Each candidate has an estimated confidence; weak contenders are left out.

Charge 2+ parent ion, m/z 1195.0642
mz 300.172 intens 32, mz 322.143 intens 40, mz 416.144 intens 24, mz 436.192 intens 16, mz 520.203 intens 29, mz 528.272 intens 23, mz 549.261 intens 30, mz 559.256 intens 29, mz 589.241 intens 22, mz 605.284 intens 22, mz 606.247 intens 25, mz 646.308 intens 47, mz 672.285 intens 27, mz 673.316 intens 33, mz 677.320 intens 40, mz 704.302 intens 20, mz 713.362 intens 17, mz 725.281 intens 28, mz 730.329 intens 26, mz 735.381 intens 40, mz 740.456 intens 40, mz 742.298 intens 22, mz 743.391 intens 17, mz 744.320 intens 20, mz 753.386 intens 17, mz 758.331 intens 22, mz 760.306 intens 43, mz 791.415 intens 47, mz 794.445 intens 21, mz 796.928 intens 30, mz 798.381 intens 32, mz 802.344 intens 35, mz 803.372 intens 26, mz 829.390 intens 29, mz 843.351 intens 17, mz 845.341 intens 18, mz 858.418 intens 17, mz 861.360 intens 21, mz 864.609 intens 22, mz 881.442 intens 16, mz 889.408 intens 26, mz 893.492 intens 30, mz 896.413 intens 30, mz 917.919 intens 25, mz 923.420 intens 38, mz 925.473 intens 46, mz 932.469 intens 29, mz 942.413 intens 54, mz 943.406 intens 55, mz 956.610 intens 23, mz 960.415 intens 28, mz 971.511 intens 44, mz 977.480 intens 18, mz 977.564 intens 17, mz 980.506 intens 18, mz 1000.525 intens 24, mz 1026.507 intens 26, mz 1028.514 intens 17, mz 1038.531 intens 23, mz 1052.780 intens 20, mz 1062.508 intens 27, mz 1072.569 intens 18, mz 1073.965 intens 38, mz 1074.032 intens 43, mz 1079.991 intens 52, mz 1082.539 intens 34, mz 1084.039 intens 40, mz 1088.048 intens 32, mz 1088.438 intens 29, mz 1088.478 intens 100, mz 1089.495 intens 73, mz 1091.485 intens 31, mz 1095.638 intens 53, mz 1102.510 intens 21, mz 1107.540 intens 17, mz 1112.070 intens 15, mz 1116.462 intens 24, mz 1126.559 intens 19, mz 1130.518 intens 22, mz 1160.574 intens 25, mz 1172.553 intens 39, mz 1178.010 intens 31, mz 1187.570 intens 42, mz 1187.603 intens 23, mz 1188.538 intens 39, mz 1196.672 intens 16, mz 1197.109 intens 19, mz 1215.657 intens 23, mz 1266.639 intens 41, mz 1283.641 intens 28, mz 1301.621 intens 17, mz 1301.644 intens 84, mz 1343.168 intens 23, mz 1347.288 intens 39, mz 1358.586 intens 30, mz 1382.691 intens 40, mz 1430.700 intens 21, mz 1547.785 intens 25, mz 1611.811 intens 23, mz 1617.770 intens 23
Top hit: GAASEQSETVQPGDEILQLGGTAM (probable)
Modifications: none | Precursor mass error: +1.0 ppm | Share of listed intensity explained: 22% | Cleavages seen: 8 of 23 | Protein match: Pro-interleukin-16 (IL16, Q14005) | Organism: Homo sapiens | Measured neutral mass: 2388.114 Da | Peptide ends: one end was not made by the enzyme
What each peak is: y3 (322.143), y5 (436.192), y6 (549.261), y7 (677.320), b8-H2O (742.298), b8 (760.306), b9-H2O (843.351), b9 (861.360), b10-H2O (942.413), b10-NH3 (943.406), b10 (960.415), b11 (1088.478), y11-NH3 (1130.518), y12-NH3 (1187.570), y13-H2O (1283.641), y13 (1301.644), y16-H2O (1611.811)

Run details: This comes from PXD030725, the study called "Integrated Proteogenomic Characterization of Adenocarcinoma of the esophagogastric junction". This one is from Homo sapiens. Recorded for this sample: material: esophagogastric junction tissue. The proteins were cleaved with trypsin. The spectra were recorded on autoflex.